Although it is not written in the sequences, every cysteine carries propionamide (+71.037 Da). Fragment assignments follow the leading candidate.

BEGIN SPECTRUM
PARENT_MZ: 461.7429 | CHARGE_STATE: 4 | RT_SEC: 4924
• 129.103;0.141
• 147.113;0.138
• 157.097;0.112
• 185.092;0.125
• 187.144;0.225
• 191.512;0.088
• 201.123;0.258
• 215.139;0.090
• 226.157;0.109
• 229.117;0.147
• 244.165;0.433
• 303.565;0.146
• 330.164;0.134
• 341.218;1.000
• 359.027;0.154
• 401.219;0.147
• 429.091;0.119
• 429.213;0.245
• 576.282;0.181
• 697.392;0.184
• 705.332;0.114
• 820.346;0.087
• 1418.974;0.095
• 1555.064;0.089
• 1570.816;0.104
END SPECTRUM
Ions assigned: 147.113 is y1 +K | 244.165 is y2 +P | 341.218 is y3 +P | 697.392 is y6 +DLQ | 185.092 is b2 +SP | 429.213 is b4 +PF | 576.282 is b5 +F | 705.332 is b6 +E | 820.346 is b7 +D | 129.103 is y1-H2O | 226.157 is y2-H2O | 157.097 is a2 | 401.219 is a4 | 187.144 is internal LT-CO | 201.123 is internal DL-CO | 215.139 is internal LT | 229.117 is internal DL | 330.164 is internal DLT
Candidates:
1) SPPFFEDLTLDLQPPK (secure)
PTMs: none; Formula: C87H130N18O26; Calculated monoisotopic mass: 1842.9404 Da; Bond coverage: 9 of 15

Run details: Sample: Bos taurus. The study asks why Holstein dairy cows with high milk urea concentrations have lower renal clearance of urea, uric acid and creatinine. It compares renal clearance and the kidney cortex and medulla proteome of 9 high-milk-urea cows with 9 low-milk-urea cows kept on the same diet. Recorded for this sample: strain: German Holstein; material: kidney cortex and medulla; medium: total mixed ration, 15% crude protein. The protease used was trypsin. Mass spectrometer used: Q Exactive HF.